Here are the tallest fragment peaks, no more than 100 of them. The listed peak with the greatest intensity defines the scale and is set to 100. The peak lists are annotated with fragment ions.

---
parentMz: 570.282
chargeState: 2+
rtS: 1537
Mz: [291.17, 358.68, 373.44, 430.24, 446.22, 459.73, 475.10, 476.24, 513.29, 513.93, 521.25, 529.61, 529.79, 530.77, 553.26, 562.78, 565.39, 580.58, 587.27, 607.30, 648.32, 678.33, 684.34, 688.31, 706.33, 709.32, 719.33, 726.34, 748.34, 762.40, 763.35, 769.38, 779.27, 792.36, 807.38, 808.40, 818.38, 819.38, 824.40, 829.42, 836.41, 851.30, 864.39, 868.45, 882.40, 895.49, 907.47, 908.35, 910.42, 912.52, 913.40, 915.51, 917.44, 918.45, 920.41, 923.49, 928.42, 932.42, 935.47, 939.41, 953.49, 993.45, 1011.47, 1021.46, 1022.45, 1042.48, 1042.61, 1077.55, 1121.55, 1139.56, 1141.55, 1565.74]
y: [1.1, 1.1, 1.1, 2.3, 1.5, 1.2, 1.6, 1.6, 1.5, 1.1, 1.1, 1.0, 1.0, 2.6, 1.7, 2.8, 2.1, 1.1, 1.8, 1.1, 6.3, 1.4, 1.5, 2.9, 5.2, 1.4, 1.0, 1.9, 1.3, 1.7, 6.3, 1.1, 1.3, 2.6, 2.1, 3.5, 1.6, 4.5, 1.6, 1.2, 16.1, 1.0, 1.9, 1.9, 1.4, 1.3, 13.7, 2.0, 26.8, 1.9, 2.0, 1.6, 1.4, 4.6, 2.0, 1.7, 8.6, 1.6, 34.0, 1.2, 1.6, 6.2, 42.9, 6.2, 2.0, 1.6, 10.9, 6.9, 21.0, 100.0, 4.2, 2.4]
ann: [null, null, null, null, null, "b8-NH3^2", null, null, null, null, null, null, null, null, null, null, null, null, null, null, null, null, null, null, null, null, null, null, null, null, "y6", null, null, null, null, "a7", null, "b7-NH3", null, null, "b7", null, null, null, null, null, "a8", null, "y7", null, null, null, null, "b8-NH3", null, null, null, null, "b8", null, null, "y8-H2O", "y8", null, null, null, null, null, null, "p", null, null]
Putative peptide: KTFDRGMVW, probability 0.99
PTMs: none; Chemical formula: C52H78N14O13S; Monoisotopic mass: 1138.5593 Da; Share of listed intensity explained: 63%; Backbone bonds with an ion: 5 of 8; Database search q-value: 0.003; Protein: Succinate dehydrogenase [ubiquinone] flavoprotein subunit, mitochondrial (SDHA, P31040); Protein positions: 550-558; Taxon: Homo sapiens; Observed mass: 1138.549 Da

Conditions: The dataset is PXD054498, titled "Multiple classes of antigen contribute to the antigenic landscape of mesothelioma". Material from Homo sapiens was analysed. Recorded for this sample: material: pleural effusion cells; clinical group: epithelioid malignant pleural mesothelioma; extract: HLA class I peptides (W6/32 immunoprecipitation). There was no protease digestion in this experiment. Spectra from Bruker Daltonics timsTOF series.